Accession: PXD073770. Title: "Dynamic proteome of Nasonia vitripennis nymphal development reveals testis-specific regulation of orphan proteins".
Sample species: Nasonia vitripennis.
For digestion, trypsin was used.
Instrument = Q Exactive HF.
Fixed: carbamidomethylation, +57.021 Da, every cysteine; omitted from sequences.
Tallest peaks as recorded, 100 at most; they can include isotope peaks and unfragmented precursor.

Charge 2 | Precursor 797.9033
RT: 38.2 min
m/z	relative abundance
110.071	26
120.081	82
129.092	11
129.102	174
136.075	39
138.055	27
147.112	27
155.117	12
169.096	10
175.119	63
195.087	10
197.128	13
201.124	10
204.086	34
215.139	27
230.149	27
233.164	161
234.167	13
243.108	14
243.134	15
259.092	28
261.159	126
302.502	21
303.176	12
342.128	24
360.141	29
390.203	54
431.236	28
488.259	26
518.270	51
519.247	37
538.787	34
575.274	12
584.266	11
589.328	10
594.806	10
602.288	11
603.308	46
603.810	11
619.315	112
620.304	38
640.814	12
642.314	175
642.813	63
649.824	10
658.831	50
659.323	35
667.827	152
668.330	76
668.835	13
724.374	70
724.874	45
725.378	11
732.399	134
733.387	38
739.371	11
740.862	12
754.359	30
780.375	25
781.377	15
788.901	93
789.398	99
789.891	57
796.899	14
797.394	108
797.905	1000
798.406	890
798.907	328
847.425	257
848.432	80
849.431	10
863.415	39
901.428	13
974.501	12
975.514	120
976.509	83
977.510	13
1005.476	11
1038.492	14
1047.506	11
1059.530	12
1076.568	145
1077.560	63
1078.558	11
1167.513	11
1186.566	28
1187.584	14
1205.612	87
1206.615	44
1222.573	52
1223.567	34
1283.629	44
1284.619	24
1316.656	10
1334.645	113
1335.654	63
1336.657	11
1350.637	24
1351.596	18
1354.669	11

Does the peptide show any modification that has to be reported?
No reportable modification.

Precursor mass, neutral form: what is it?
By the relation M = (m/z − 1.00728) × 2, M is 1593.792 Da.

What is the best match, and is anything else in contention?
FLEETKDLTSQQR
Conf.: probable, 90%

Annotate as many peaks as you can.
y1 = 175.119, y2 = 303.176, y3 = 431.236, y4 = 518.270, y5 = 619.315, y6 = 732.399, y7 = 847.425, y8 = 975.514, y8++ = 488.259, y9 = 1076.568, y9++ = 538.787, y10 = 1205.612, y10++ = 603.308, y11 = 1334.645, y11++ = 667.827, y12++ = 724.374, b2 = 261.159, b3 = 390.203, b4 = 519.247, b7 = 863.415, y11-H2O = 1316.656, y11-H2O++ = 658.831, y11-NH3++ = 659.323, b5-H2O = 602.288, b9-H2O = 1059.530, a2 = 233.164, precursor-H2O++ = 788.901, precursor-NH3++ = 789.398, precursor++ = 797.905, int LT-H2O = 197.128, int LT = 215.139, int TK = 230.149, int LE = 243.134, int EE = 259.092, int EET-H2O = 342.128, int EET = 360.141, Imm-F = 120.081, a2 M+1 = 234.167, y10++ M+1 = 603.810, y11++ M+1 = 668.330, y11++ M+2 = 668.835, y12++ M+1 = 724.874, y12++ M+2 = 725.378, precursor++ M+1 = 798.406, precursor++ M+2 = 798.907, y7 M+1 = 848.432, y7 M+2 = 849.431, y8 M+1 = 976.509, y8 M+2 = 977.510, y10 M+1 = 1206.615, y11 M+1 = 1335.654, y11 M+2 = 1336.657